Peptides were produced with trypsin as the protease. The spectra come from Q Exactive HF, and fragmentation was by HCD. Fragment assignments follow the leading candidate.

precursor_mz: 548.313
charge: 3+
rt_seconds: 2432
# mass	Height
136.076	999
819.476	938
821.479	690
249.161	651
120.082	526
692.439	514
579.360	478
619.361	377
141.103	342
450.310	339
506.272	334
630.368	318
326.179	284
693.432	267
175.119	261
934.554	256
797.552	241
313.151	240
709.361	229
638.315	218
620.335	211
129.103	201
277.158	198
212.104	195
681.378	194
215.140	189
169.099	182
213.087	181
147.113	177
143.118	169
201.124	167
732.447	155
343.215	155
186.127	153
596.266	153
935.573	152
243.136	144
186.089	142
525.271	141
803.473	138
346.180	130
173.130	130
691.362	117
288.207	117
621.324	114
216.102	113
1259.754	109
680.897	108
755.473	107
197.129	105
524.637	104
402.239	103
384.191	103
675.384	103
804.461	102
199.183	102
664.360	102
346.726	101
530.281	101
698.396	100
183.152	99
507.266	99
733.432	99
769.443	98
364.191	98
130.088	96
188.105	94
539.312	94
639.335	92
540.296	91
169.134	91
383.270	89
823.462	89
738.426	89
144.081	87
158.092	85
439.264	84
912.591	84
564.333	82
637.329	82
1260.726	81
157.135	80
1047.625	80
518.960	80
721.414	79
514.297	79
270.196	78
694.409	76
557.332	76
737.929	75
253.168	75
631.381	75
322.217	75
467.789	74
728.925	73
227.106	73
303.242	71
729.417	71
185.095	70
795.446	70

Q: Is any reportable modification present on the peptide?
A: Yes, the peptide carries dimethylation on K13.

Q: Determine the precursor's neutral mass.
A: The m/z less the proton mass (1.00728), all multiplied by 3, is 1641.917 Da.

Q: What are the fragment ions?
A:
immonium F	120.082
y1-H2O	129.103
y1-NH3	130.088
a2	141.103
y1	147.113
b2	169.099
y2	303.242
int. PNT	313.151
y5(2+)	346.726
b4	384.191
y6-H2O(2+)	402.239
y3	450.310
y7(2+)	467.789
y4	579.360
b6	596.266
y10(2+)	630.368
y11(2+)	680.897
y5	692.439
b7	709.361
y12-H2O(2+)	728.925
y12-NH3(2+)	729.417
y12(2+)	737.929
y12(2+)+i	738.426
y6-H2O	803.473
y6-NH3	804.461
y6	821.479
y7	934.554
y8	1047.625
y10	1259.754

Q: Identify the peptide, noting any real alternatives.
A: APNTPDILEIEFK[Dimethyl]K
Reliability: 90%

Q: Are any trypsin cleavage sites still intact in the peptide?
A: The peptide contains none.

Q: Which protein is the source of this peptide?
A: Argininosuccinate synthase (ASS1, P00966), residues 216 to 229.

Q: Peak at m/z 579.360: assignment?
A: It is y4 at m/z 579.360: the last 4 residues (EFKK), charge 1+.

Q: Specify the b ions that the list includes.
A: b2, b4, b6 and b7.